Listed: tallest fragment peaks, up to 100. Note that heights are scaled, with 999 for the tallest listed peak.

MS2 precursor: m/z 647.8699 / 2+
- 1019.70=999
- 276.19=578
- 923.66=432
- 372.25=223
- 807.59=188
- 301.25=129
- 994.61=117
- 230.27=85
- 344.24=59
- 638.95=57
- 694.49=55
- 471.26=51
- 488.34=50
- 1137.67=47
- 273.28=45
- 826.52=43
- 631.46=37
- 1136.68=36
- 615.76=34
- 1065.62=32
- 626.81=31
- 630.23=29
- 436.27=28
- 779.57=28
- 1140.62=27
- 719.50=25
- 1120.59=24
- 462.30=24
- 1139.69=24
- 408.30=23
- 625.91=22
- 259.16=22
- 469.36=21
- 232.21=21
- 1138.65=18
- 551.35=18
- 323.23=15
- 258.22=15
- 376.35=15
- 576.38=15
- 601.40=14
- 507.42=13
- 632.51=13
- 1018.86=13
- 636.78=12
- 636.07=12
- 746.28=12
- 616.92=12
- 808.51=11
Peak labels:
259.16 → y2-NH3
273.28 → a1
276.19 → y2
301.25 → b1
344.24 → a2
372.25 → b2
462.30 → y8^2
469.36 → b3
471.26 → y4-NH3
488.34 → y4
638.95 → parent-H2O^2
694.49 → b5
779.57 → a6
807.59 → b6
826.52 → y7
923.66 → y8
994.61 → y9
1019.70 → b8
1120.59 → b9
Peptide: [+229.1629]-AAPPQIPDTR (99%)
Precursor mass error: +0.7 ppm
Matched intensity: 82%
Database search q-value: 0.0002
Species: Homo sapiens
Neutral mass: 1293.725 Da
Residues whose order the peaks leave open: P4-Q5, P7-D8

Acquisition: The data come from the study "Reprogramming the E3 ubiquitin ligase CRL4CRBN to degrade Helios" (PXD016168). Taxonomy: Homo sapiens. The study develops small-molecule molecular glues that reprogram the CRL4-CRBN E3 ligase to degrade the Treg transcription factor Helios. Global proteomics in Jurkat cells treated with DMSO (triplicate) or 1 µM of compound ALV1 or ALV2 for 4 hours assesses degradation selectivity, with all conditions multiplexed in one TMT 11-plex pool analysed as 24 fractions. Sample details: run type: fraction series; strain: Jurkat; material: cells; health: T-cell acute lymphoblastic leukemia cell line; time: 4 hours; tmt channels: vehicle (DMSO) x3, ALV1 1 µM, ALV2 1 µM; fraction: 23. Protein digestion was performed with trypsin. Data were collected with CID fragmentation on Orbitrap Fusion Lumos. Expect fragment mass errors of up to 0.5 m/z.